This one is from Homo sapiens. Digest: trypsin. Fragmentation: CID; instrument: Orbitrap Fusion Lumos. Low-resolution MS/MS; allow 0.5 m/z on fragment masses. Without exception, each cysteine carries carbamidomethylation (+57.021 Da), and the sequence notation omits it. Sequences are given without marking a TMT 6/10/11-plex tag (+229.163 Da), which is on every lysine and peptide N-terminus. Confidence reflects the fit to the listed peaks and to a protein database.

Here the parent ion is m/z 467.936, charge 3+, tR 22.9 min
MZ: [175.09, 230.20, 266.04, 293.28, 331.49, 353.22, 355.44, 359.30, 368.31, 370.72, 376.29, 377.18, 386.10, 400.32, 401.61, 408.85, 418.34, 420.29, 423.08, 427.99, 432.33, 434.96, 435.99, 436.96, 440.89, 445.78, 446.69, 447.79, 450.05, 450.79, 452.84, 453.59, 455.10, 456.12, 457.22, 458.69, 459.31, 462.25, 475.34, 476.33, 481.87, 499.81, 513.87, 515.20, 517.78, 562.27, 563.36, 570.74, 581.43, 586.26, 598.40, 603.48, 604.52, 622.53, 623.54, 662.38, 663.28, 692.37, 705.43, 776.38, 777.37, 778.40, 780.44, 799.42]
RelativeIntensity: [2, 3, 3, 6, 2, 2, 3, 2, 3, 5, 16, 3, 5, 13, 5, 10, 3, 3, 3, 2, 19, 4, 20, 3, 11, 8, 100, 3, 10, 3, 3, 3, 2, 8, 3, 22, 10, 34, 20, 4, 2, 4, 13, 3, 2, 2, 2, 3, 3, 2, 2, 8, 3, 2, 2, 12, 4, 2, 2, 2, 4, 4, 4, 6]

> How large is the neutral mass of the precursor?
1400.786 Da. Working: subtract the proton mass 1.00728 from the m/z, then multiply by 3.

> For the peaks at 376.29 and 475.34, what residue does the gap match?
The distance between the peaks is 99.05, which fits the residue mass of valine (V), 99.07.

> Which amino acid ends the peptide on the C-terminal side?
Lysine, symbol K.

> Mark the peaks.
y1+ +K at 376.29 | y2+ +V at 475.34 | y3+ +Q at 603.48 | y4++ +H at 370.72 | b4+ at 662.38 | b5+ +H at 799.42 | b5++ at 400.32 | b7++ +QV at 513.87 | p-H2O+++ at 462.25 | y1+ isotope at 377.18 | y2+ isotope at 476.33 | y3+ isotope at 604.52 | b4+ isotope at 663.28

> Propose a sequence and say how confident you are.
EGVM[Oxidation]HQVK, 0.98

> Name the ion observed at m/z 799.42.
m/z 799.42 = b5+; the first 5 residues (EGVMH), charge 1+.

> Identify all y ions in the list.
y1, y2, y3 and y4.

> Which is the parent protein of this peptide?
E3 ubiquitin-protein ligase TRIP12 (TRIP12, Q14669), residues 924 to 931.

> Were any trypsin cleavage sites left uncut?
No.